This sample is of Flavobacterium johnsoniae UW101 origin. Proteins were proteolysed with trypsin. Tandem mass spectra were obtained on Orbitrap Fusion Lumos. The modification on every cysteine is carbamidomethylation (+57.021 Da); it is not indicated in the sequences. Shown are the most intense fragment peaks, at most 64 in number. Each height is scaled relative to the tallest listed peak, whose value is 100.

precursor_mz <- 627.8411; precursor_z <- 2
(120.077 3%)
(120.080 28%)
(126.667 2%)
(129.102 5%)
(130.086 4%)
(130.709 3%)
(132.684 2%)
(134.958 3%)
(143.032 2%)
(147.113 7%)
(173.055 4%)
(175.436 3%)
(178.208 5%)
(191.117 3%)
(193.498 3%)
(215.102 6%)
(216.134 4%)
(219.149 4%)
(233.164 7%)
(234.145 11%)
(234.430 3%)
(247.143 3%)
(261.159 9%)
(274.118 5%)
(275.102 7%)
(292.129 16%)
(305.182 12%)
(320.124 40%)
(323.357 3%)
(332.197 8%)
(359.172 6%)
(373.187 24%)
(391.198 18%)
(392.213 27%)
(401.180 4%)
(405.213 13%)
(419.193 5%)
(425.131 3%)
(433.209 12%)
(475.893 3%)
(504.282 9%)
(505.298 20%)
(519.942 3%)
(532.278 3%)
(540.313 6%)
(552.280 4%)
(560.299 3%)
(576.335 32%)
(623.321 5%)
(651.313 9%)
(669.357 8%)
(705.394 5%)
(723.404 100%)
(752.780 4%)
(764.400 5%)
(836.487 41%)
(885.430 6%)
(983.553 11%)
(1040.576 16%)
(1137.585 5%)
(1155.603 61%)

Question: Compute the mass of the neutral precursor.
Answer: Computed: 1253.668 Da. Method: (m/z − 1.00728) × 2.

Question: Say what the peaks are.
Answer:
* 147.11 = y1 +K
* 234.15 = y2 +S
* 305.18 = y3 +A
* 392.21 = y4 +S
* 505.30 = y5 +L
* 576.34 = y6 +A
* 723.40 = y7 +F
* 836.49 = y8 +I
* 983.55 = y9 +F
* 1040.58 = y10 +G
* 1155.60 = y11 +N(deam)
* 215.10 = b2 +VN(deam)
* 419.19 = b4 +GF
* 532.28 = b5 +I
* 129.10 = y1-18
* 130.09 = y1-17
* 216.13 = y2-18
* 705.39 = y7-18
* 1137.59 = y11-18
* 401.18 = b4-18
* 391.20 = a4
* 504.28 = a5
* 173.06 = int. N(deam)G
* 233.16 = int. FI-28
* 261.16 = int. FI
* 320.12 = int. N(deam)GF
* 332.20 = int. IFA
* 433.21 = int. N(deam)GFI
* 120.08 = Imm-F

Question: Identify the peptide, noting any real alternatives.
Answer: VN(deam)GFIFALSASK [99%]

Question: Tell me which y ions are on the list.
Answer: y1, y2, y3, y4, y5, y6, y7, y8, y9, y10 and y11.

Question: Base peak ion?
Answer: mz=723.404; ion=y7; description=the last 7 residues (FALSASK), charge 1+